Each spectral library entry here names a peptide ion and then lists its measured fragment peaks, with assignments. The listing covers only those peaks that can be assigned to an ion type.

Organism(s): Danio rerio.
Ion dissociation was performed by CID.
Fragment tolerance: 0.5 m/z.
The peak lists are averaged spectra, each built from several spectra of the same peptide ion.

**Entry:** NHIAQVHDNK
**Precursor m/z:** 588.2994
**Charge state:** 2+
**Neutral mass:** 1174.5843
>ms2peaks
[235.00, 53] = b2-NH3
[252.00, 66] = b2
[261.00, 53] = y2
[347.20, 23] = b3-H2O
[365.20, 47] = b3
[376.20, 25] = y3
[436.40, 14] = b4
[495.20, 25] = y4-H2O
[513.20, 29] = y4
[514.20, 13] = y4 isotope
[579.40, 86] = precursor-H2O++
[612.40, 19] = y5
[663.40, 42] = b6
[723.40, 19] = y6-NH3
[740.40, 14] = y6
[793.40, 28] = y7-H2O
[800.40, 18] = b7
[811.40, 100] = y7
[812.60, 41] = y7 isotope
[898.40, 29] = b8-NH3
[906.40, 17] = y8-H2O
[915.60, 88] = b8
[916.40, 35] = b8 isotope
[924.60, 65] = y8
[925.40, 33] = y8 isotope
P(correct): 0.99

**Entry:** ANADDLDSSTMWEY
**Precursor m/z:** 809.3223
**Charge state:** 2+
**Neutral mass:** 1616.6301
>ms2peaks
[311.20, 16] = y2
[497.20, 81] = y3
[498.20, 32] = y3 isotope
[583.40, 39] = b6-NH3
[600.40, 90] = b6
[715.40, 70] = b7
[716.40, 24] = b7 isotope
[729.40, 52] = y5
[730.40, 20] = y5 isotope
[785.40, 24] = b8-NH3
[800.40, 100] = precursor-H2O++
[889.40, 50] = b9
[890.60, 17] = b9 isotope
[903.40, 69] = y7
[904.40, 30] = y7 isotope
[1018.40, 76] = y8
[1019.60, 42] = y8 isotope
[1121.60, 94] = b11
[1122.60, 37] = b11 isotope
[1307.60, 41] = b12
[1436.60, 48] = b13
[1437.60, 32] = b13 isotope
P(correct): 0.99

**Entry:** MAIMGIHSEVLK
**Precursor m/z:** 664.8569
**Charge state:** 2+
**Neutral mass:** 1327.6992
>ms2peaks
[316.20, 38] = b3
[359.40, 9] = y3
[486.40, 8] = b5-H2O
[504.20, 23] = b5
[507.40, 53] = y9++
[555.00, 8] = y10-H2O++
[564.00, 45] = y10++
[575.60, 28] = y5
[589.40, 7] = a6
[599.40, 26] = b6-H2O or y11++
[617.40, 9] = b6
[656.00, 29] = precursor-H2O++
[694.60, 11] = y6-H2O
[712.60, 53] = y6
[737.60, 8] = b7-NH3
[754.40, 31] = b7
[825.40, 17] = y7
[882.60, 100] = y8
[970.40, 10] = b9
[1013.60, 45] = y9
[1069.80, 11] = b10
[1126.60, 17] = y10
[1182.80, 13] = b11
P(correct): 0.99